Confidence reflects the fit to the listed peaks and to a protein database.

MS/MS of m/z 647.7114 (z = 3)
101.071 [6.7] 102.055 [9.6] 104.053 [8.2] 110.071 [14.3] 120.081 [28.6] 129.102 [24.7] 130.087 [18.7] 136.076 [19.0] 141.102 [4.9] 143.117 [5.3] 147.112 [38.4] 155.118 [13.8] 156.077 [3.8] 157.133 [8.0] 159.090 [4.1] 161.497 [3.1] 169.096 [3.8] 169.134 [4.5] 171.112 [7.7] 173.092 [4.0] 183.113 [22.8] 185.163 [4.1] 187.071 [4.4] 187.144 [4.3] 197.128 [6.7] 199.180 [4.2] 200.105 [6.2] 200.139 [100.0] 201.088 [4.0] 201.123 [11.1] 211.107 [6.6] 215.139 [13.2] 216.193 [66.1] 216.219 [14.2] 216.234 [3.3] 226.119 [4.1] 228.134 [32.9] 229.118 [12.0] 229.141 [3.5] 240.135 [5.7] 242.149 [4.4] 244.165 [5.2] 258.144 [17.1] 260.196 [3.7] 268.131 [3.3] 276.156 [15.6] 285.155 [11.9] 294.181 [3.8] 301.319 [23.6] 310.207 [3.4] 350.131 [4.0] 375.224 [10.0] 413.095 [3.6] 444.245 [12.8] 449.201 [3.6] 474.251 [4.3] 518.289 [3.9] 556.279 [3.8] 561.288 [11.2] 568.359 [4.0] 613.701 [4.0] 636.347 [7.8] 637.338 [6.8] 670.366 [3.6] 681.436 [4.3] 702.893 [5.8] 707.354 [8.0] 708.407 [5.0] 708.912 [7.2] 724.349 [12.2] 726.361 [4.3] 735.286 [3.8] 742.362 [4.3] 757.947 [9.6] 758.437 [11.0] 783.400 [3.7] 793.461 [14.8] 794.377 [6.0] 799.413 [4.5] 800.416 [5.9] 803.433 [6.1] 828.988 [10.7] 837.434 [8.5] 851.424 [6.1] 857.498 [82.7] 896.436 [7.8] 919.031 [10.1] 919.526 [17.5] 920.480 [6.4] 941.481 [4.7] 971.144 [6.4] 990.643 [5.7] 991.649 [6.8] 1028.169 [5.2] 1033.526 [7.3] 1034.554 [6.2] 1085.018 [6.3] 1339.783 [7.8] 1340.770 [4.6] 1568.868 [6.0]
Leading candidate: NLGAAVLRIPVLYGEVEK
ID confidence: very high, 99%
PTMs: none | Calculated monoisotopic mass: 1940.1095 Da | Explained intensity: 50% | Protein match: Methionine adenosyltransferase 2 subunit beta (Mat2b, Q99LB6) | Protein's organism: Mus musculus | Neutral mass: 1940.112 Da | Termini: one end was not made by the enzyme | Residues whose order the peaks leave open: N1-L2, L7-V11, G14-E15
Matched peaks: a2 = 200.14, y16^2 = 857.50, y1 = 147.11, b2 = 228.13, y1-H2O = 129.10, Y immonium = 136.08, y1-NH3 = 130.09, y2-H2O = 258.14, y2 = 276.16, y14^2 = 793.46, y6 = 724.35, int(EV) = 229.12, b3 = 285.16, y5 = 561.29, int(EV-CO) = 201.12, y15^2 = 828.99, y3 = 375.22, E immonium = 102.06, y13^2 = 757.95, y7 = 837.43, int(LG) = 171.11, y12^2+i = 708.91, int(PV) = 197.13, b2-NH3 = 211.11, int(GAA) = 200.11, int(LG-CO) = 143.12, y12^2 = 708.41, int(PV-CO) = 169.13, int(LGA) = 242.15, int(GE) = 187.07, int(YGE) = 350.13, int(YGEV) = 449.20, b3-NH3 = 268.13

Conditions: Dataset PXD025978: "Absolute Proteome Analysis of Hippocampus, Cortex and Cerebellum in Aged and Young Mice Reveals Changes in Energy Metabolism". Organism(s): Mus musculus. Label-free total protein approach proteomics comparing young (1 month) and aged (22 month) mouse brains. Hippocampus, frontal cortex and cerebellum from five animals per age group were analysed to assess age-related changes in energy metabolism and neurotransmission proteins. Sample details: strain: C57BL/10J; extract: SDS lysate, MED FASP LysC and trypsin digest. Proteolysis: trypsin. Acquisition details: instrument Q Exactive HF, fragmentation HCD.